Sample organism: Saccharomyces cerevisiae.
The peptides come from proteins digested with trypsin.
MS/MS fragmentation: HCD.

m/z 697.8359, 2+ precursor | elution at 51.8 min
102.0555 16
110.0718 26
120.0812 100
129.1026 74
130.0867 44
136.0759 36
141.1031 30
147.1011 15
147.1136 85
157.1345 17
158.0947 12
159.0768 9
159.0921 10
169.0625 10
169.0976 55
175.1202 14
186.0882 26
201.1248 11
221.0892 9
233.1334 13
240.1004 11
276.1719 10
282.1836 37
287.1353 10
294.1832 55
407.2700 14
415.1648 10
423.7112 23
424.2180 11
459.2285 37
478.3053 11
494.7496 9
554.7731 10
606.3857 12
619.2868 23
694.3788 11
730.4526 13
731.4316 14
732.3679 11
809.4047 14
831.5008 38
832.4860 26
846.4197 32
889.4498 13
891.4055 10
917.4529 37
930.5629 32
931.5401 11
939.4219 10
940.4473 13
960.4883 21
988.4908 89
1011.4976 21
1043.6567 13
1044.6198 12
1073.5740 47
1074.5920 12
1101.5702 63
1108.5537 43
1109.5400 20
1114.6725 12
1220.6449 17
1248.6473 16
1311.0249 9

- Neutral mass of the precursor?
  The expression (m/z − 1.00728) × 2 evaluates to 1393.657 Da.

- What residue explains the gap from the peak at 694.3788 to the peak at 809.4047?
  The two peaks differ by 115.0259; this matches aspartate (D), residue mass 115.0269.

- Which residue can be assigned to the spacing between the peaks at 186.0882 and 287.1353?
  Gap 101.0471: threonine (T), residue mass 101.0477.

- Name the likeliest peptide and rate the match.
  NATPAMDTFLDAK (secure, 99%)

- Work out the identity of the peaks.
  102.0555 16 ?
110.0718 26 ?
120.0812 100 immonium F
129.1026 74 y1-H2O
130.0867 44 y1-NH3
136.0759 36 ?
141.1031 30 ?
147.1011 15 ?
147.1136 85 y1
157.1345 17 ?
158.0947 12 a2
159.0768 9 ?
159.0921 10 ?
169.0625 10 b2-NH3
169.0976 55 ?
175.1202 14 ?
186.0882 26 b2
201.1248 11 y2-NH3
221.0892 9 ?
233.1334 13 ?
240.1004 11 ?
276.1719 10 ?
282.1836 37 ?
287.1353 10 b3
294.1832 55 ?
407.2700 14 ?
415.1648 10 internal PAMD
423.7112 23 ?
424.2180 11 ?
459.2285 37 ?
478.3053 11 ?
494.7496 9 ?
554.7731 10 y10++
606.3857 12 ?
619.2868 23 ?
694.3788 11 y6
730.4526 13 ?
731.4316 14 ?
732.3679 11 ?
809.4047 14 y7
831.5008 38 ?
832.4860 26 ?
846.4197 32 ?
889.4498 13 ?
891.4055 10 ?
917.4529 37 ?
930.5629 32 ?
931.5401 11 ?
939.4219 10 ?
940.4473 13 y8
960.4883 21 ?
988.4908 89 ?
1011.4976 21 ?
1043.6567 13 ?
1044.6198 12 ?
1073.5740 47 ?
1074.5920 12 ?
1101.5702 63 ?
1108.5537 43 ?
1109.5400 20 ?
1114.6725 12 ?
1220.6449 17 ?
1248.6473 16 ?
1311.0249 9 ?

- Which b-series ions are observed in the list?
  b2 and b3.

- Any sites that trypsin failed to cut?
  Missed cleavages: none.

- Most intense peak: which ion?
  m/z 120.0812 corresponds to immonium F, i.e. the immonium ion of phenylalanine.